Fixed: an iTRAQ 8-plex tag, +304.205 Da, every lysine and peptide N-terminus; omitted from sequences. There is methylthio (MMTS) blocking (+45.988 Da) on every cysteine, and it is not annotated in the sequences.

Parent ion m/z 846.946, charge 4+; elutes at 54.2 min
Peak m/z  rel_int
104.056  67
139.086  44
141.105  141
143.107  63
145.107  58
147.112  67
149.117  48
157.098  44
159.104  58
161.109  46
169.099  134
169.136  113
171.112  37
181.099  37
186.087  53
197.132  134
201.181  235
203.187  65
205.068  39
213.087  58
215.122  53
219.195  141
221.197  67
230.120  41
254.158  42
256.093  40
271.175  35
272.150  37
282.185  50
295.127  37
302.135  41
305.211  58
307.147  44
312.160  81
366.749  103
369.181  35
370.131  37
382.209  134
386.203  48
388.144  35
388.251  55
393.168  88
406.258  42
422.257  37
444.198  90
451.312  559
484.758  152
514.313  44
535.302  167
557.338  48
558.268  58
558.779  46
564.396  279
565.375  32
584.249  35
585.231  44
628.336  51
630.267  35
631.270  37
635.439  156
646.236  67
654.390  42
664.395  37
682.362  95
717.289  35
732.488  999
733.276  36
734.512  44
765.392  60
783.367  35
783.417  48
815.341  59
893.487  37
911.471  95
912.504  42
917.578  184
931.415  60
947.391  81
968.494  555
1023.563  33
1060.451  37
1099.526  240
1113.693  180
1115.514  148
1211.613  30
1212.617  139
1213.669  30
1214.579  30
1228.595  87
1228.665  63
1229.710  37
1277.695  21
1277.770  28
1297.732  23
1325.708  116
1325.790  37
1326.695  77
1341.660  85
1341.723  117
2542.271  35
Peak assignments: 451.312 (y1), 564.396 (y2), 635.439 (y3), 732.488 (y4), 366.749 (y4^2), 917.578 (y6), 1113.693 (y8), 557.338 (y8^2), 664.395 (y10^2), 406.258 (b1), 535.302 (b2), 682.362 (b3), 783.417 (b4), 911.471 (b5), 968.494 (b6), 1099.526 (b7), 1212.617 (b8), 1325.708 (b9), 422.257 (y5-NH3^2), 1228.665 (y21-H2O^2), 765.392 (b4-H2O), 186.087 (internal-QG), 213.087 (internal-DP), 302.135 (internal-SVD), 382.209 (internal-PVGQ), 388.144 (internal-NGES), 104.056 (immonium M), 305.211 (whole tag)
Sequence: TEFTQGMILPTM(+15.99)NGESVDPVGQPALK
Probability correct: 95%
Mods: oxidation on M12; Formula: C134[13C]14H242N36[15N]2O47S2; Monoisotopic mass: 3383.7566 Da; Backbone bonds with an ion: 16 of 25; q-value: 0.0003; Protein match: Activator of 90 kDa heat shock protein ATPase homolog 1 (AHSA1, O95433); Location: 157-182; Neutral mass: 3383.755 Da; Order taken from the database: P10-S16, V17-D18, P19-V20, G21-Q22

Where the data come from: Material from Homo sapiens was analysed. Proteins were cut into peptides with trypsin. The instrument was TripleTOF 5600.